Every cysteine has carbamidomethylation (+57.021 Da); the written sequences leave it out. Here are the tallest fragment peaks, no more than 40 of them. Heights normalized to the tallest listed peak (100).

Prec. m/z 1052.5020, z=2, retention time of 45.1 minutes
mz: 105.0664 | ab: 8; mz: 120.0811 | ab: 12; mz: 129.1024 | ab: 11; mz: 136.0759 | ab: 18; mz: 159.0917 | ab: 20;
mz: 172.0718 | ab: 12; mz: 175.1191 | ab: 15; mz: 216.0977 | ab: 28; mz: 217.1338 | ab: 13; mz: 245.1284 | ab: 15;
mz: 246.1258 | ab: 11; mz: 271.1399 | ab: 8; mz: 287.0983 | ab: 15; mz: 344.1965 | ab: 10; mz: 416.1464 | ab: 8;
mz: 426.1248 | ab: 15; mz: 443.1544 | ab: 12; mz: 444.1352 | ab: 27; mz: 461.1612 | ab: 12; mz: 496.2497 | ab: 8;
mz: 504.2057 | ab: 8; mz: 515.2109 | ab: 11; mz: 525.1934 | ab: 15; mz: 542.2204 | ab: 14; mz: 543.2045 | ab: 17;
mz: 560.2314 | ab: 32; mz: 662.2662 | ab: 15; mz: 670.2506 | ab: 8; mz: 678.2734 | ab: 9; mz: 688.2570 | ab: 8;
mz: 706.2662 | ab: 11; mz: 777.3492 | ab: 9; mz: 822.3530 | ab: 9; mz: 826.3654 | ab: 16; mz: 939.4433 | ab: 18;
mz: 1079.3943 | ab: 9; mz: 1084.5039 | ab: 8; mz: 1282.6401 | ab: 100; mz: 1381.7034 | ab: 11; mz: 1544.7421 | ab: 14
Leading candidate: SSDGNVYVPFVISNEYSAR
Estimated confidence: 90%
Formula: C93H138N24O32
Calculated monoisotopic mass: 2102.9909 Da
Precursor error: -0.7 ppm
Matched intensity: 65%
Cleavages seen: 8 of 18
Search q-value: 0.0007
Identified fragments:
| m/z | ion |
|---|---|
| 120.0811 | imm. F |
| 136.0759 | imm. Y |
| 172.0718 | internal-GN |
| 175.1191 | y1 |
| 217.1338 | internal-PF-CO |
| 245.1284 | internal-PF |
| 271.1399 | internal-GNV |
| 287.0983 | internal-DGN |
| 344.1965 | internal-VPF |
| 443.1544 | b5-H2O |
| 444.1352 | b5-NH3 |
| 461.1612 | b5 |
| 496.2497 | y4 |
| 542.2204 | b6-H2O |
| 543.2045 | b6-NH3 |
| 560.2314 | b6 |
| 706.2662 | b7-NH3 |
| 822.3530 | b8 |
| 826.3654 | y7 |
| 939.4433 | y8 |
| 1282.6401 | y11 |
| 1381.7034 | y12 |

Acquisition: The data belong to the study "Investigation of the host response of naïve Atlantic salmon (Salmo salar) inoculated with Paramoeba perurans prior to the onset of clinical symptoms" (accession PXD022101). In terms of species, the sample is from Salmo salar. The sample: material: blood serum. Proteins were subjected to digestion with trypsin. Mass spectrometer Q Exactive, fragmentation HCD.